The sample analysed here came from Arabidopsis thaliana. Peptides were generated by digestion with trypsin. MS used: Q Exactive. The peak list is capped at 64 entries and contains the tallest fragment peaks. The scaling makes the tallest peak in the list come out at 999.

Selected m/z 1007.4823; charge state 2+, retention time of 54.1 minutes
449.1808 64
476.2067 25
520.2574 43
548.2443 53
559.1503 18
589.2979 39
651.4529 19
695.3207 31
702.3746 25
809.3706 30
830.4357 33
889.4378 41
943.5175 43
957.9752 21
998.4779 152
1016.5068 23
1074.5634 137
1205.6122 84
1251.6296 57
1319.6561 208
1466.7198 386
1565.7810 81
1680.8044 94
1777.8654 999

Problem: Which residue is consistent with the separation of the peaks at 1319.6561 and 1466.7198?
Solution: The interval measures 147.0637 and matches phenylalanine (F), residue mass 147.0684.

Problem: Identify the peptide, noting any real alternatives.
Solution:
  (fo)-AHPDVFNMMLQILEDGR - strong, 90%

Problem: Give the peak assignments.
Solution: b4 449.1808, y4 476.2067, b5 548.2443, y5 589.2979, b6 695.3207, y6 702.3746, b7 809.3706, y7 830.4357, y15++ 889.4378, y8 943.5175, y16++ 957.9752, precursor-H2O++ 998.4779, y9 1074.5634, y10 1205.6122, y11 1319.6561, y12 1466.7198, y13 1565.7810, y14 1680.8044, y15 1777.8654

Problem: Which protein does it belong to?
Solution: Chaperone protein ClpC1, chloroplastic (CLPC1, Q9FI56), residues 722 to 738; it is shared, with other genes numbering 4.

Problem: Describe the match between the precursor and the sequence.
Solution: Since the calculated m/z is 1007.4797, the error works out to +2.6 ppm.

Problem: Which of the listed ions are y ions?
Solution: y4, y5, y6, y7, y8, y9, y10, y11, y12, y13, y14, y15 and y16.

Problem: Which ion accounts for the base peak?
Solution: Peak at m/z 1777.8654, assigned y15: the last 15 residues (PDVFNMMLQILEDGR), charge 1+.